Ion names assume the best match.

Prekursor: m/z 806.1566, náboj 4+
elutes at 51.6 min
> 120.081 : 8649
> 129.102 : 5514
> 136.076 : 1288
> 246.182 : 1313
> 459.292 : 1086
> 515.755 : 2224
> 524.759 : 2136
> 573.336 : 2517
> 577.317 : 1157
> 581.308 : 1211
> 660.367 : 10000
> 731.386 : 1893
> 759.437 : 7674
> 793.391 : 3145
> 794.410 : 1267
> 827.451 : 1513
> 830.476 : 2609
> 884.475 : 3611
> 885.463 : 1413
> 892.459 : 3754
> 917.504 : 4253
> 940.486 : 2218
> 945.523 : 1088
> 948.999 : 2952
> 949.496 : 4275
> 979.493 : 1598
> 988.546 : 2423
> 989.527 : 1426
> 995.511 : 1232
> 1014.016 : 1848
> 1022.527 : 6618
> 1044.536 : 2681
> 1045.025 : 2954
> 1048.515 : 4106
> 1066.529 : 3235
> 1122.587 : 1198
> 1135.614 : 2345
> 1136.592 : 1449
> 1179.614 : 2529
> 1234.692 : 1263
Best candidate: unidentified
Neutral mass: 3220.597 Da

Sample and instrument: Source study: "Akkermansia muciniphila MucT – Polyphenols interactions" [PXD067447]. This sample is of Akkermansia muciniphila ATCC BAA-835 origin. The sample: strain: MucT (ATCC BAA-835); material: cells; medium: basal medium; treatment: vehicle control; time: 21 h. The proteins had been digested by trypsin. Instrument used: Orbitrap Exploris 480. Fragmentation used: HCD.